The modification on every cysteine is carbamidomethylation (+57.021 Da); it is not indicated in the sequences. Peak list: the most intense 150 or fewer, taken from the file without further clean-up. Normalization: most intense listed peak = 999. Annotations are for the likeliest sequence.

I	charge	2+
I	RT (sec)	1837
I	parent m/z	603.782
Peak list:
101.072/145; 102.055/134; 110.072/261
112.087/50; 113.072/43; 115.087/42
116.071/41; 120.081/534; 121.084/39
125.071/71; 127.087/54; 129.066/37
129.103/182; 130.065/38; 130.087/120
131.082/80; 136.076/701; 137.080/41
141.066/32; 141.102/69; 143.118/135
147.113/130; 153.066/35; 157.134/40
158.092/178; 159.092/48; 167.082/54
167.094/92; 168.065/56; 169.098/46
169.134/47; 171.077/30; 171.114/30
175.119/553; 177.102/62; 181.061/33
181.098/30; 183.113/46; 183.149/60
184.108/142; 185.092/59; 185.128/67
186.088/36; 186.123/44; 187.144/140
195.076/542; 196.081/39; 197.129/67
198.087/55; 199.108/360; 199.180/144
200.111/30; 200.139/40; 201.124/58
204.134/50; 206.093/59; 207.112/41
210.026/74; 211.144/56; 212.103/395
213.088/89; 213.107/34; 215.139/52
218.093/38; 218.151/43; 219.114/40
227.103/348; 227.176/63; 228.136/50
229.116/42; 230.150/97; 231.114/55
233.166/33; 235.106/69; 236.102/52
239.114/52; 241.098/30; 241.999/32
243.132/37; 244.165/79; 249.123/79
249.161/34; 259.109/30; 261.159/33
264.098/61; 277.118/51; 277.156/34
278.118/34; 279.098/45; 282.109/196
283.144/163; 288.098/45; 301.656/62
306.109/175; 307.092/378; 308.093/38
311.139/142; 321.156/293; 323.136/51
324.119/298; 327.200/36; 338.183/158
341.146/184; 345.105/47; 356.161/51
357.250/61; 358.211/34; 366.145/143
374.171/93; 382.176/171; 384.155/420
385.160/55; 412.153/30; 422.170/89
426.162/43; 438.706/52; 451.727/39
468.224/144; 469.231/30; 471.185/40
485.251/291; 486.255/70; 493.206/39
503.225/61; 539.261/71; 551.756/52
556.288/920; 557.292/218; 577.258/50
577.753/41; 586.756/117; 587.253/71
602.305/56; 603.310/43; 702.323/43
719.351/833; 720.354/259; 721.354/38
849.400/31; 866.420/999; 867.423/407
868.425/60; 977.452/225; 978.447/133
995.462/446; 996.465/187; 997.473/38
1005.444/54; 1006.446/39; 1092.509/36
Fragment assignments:
  866.420 y6
  556.288 y4
  719.351 y5
  136.076 imm(Y)
  175.119 y1
  195.076 b2-NH3
  120.081 imm(F)
  995.462 y7
  867.423 y6+i
  212.103 b2
  199.108 PE-CO internal
  227.103 PE internal
  324.119 b3-NH3
  321.156 y2-NH3
  485.251 y3
  720.354 y5+i
  977.452 y7-H2O
  557.292 y4+i
  996.465 y7+i
  341.146 b3
  158.092 y1-NH3
  382.176 FYA internal
  283.144 FY-CO internal
  338.183 y2
  468.224 y3-NH3
  184.108 a2
  311.139 FY internal
  102.055 imm(E)
  978.447 y7-H2O+i
  374.171 PEF internal
  249.123 EF-CO internal
  539.261 y4-NH3
  486.255 y3+i
  235.106 YA internal
  868.425 y6+2i
  277.118 EF internal
  356.161 PEF-H2O internal
  323.136 b3-H2O
  112.087 imm(R-NH3)
  702.323 y5-NH3
  207.112 YA-CO internal
  137.080 imm(Y)+i
  219.114 AF internal
  471.185 b4-NH3
  121.084 imm(F)+i
  196.081 b2-NH3+i
  997.473 y7+2i
  721.354 y5+2i
  1092.509 y8
  213.107 b2+i
  849.400 y6-NH3
  200.111 PE-CO internal+i
  259.109 EF-H2O internal
  469.231 y3-NH3+i
Proposed peptide: NPEFYAFYR 99%
Mods: none | Calculated mass: 1205.5506 Da | Share of listed intensity explained: 63% | Bonds covered: 8 of 8 | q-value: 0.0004 | Observed mass: 1205.549 Da | Order taken from the database: none

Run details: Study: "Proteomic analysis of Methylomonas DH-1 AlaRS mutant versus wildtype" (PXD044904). The sample comes from Methylomonas sp. Conditions of this sample: strain: DH-1; material: cells; medium: nitrate mineral salts medium with 20% methane. The proteins underwent trypsin digestion. The fragmentation method was HCD, and the measurements were made on Q Exactive Plus.